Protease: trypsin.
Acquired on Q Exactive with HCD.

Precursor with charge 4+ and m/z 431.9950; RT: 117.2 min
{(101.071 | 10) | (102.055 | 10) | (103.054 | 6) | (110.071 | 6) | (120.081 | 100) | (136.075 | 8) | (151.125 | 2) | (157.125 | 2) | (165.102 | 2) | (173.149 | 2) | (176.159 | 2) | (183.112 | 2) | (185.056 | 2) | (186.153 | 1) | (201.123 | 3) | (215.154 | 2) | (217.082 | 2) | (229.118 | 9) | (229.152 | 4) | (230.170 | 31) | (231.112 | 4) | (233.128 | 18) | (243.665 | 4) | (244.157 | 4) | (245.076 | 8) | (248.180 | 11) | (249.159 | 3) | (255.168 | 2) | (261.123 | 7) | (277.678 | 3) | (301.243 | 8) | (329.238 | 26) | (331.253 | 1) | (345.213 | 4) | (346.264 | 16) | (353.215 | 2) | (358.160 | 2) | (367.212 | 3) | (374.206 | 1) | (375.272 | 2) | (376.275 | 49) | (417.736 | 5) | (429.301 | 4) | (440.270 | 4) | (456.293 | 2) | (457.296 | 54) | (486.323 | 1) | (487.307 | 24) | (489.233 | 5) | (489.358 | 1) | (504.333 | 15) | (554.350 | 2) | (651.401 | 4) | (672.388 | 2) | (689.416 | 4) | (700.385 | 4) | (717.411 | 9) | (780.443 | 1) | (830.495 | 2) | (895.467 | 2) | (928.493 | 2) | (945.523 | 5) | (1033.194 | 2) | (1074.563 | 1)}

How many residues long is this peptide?
It has 10 residues.

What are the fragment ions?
[(376.275, "y1"), (504.333, "y2"), (651.401, "y3"), (780.443, "y4"), (895.467, "y5"), (329.238, "b1"), (457.296, "b2"), (554.350, "b3"), (717.411, "b4"), (830.495, "b5"), (945.523, "b6"), (1074.563, "b7"), (486.323, "y2-H2O"), (487.307, "y2-NH3"), (244.157, "y2-NH3^2"), (440.270, "b2-NH3"), (700.385, "b4-NH3"), (928.493, "b6-NH3"), (301.243, "a1"), (429.301, "a2"), (689.416, "a4"), (201.123, "internal LD-CO"), (217.082, "internal DE-CO"), (229.118, "internal LD"), (233.128, "internal PY-CO"), (245.076, "internal DE"), (261.123, "internal PY"), (358.160, "internal LDE"), (374.206, "internal PYL"), (489.233, "internal PYLD"), (101.071, "imm Q"), (102.055, "imm E"), (120.081, "imm F"), (136.075, "imm Y"), (230.170, "cleaved tag")]

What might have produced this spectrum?
[+229.1629]-VQPYLDEFQK[+229.1629] (99%)

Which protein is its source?
Apolipoprotein A-I (Apoa1, Q00623), residues 120 to 129; the same sequence is also encoded elsewhere (other genes: 1).

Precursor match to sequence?
The calculated m/z is 431.9960, so the error is -2.4 ppm.